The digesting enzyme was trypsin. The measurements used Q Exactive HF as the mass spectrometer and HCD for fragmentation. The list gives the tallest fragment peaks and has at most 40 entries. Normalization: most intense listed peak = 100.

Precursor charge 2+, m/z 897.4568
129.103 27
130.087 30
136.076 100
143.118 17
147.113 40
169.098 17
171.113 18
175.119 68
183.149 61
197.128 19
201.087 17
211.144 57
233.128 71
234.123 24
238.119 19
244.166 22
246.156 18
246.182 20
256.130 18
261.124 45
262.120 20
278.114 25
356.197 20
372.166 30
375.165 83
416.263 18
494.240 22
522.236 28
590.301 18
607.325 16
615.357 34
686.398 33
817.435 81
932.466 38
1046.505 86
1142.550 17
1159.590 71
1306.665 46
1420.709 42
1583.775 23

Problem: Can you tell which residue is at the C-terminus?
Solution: R, arginine.

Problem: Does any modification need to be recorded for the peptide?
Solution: None to report.

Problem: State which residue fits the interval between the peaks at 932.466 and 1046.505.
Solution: The two peaks differ by 114.039; this matches asparagine (N), residue mass 114.043.

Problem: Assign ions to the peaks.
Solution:
| m/z | ion |
|---|---|
| 136.076 | immonium Y |
| 1046.505 | y10 |
| 375.165 | PYN internal |
| 817.435 | y8 |
| 1159.590 | y11 |
| 233.128 | PY-CO internal |
| 175.119 | y1 |
| 183.149 | a2 |
| 211.144 | b2 |
| 1306.665 | y12 |
| 261.124 | PY internal |
| 1420.709 | y13 |
| 932.466 | y9 |
| 615.357 | y6 |
| 686.398 | y7 |
| 522.236 | PYNF internal |
| 278.114 | YN internal |
| 234.123 | NF-CO internal |
| 1583.775 | y14 |
| 356.197 | b3-H2O |
| 262.120 | NF internal |
| 171.113 | AV internal |
| 416.263 | y4 |
| 246.156 | y2 |
| 143.118 | AV-CO internal |
| 1142.550 | y11-NH3 |

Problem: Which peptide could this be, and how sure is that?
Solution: {"LPYNFLNDMAAQAVAR": "99%"}

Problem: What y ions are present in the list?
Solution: y1, y2, y4, y6, y7, y8, y9, y10, y11, y12, y13 and y14.

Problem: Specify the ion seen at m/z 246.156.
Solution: m/z 246.156 corresponds to y2, i.e. the last 2 residues (AR), charge 1+.